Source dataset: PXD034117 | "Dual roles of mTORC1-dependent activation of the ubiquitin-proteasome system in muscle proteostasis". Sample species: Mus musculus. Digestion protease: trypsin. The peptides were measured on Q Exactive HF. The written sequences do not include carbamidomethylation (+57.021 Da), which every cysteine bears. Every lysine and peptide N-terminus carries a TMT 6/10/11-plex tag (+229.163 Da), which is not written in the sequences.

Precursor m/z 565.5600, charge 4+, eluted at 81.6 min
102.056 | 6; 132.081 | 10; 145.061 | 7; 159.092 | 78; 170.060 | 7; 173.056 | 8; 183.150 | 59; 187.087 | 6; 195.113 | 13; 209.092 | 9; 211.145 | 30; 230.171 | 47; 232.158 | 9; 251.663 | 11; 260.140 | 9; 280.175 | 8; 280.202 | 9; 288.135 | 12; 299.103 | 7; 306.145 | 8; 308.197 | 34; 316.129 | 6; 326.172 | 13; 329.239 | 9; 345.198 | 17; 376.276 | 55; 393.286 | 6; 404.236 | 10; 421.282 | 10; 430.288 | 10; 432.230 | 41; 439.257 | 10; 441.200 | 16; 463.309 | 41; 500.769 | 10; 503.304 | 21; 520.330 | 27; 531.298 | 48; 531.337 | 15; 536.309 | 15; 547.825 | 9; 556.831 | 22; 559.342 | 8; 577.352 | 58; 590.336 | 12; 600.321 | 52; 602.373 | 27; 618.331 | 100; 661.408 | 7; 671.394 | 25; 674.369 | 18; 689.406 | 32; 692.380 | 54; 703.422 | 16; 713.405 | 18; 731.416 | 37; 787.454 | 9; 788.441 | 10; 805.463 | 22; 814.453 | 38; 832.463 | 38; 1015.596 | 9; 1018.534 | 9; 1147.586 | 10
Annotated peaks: 376.276 y_1 +K; 463.309 y_2 +S; 232.158 y_2++; 520.330 y_3 +G; 577.352 y_4 +G; 692.380 y_5 +D; 805.463 y_6 +L; 1015.596 y_8 +PL; 556.831 y_9++ +P; 345.198 b_1 +D; 432.230 b_2 +S; 531.298 b_3 +V; 618.331 b_4 +S; 731.416 b_5 +I; 832.463 b_6 +T; 1018.534 b_7 +W; 1147.586 b_8 +E; 251.663 y_3-H2O++; 559.342 y_4-H2O; 280.175 y_4-H2O++; 674.369 y_5-H2O; 787.454 y_6-H2O; 788.441 y_6-NH3; 547.825 y_9-H2O++; 600.321 b_4-H2O; 713.405 b_5-H2O; 814.453 b_6-H2O; 404.236 a_2; 503.304 a_3; 590.336 a_4; 703.422 a_5; 145.061 internal GS; 173.056 internal DG; 183.150 internal PL-CO; 195.113 internal PP; 211.145 internal PL; 260.140 internal TW-CO; 288.135 internal TW; 308.197 internal PPL; 316.129 internal WE; 421.282 internal PPLL; 439.257 internal PLLD; 536.309 internal PPLLD; 102.056 Imm-E; 159.092 Imm-W; 230.171 intact tag
Call: DSVSITWEPPLLDGGSK [strong]
Modified residues: only the fixed ones
Formula: C96[13C]8H165N21[15N]2O32
Theoretical neutral mass: 2258.2200 Da
Intensity explained: 84%
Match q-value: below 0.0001